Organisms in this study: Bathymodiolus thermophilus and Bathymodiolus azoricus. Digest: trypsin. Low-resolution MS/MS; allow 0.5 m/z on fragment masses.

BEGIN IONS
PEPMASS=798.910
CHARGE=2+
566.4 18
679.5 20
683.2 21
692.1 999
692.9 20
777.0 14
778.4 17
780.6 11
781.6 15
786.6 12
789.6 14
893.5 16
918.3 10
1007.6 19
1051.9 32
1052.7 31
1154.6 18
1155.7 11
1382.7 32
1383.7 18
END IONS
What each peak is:
* 679.5 = y6+
* 1382.7 = y12+
* 692.1 = y12++
* 1383.7 = y12+ iso1
First choice: TLPMFNDVLNFASK (confident)
Calculated monoisotopic mass: 1595.8018 Da | Explained intensity: 79% | Bonds covered: 2 of 13 | Neutral mass: 1595.805 Da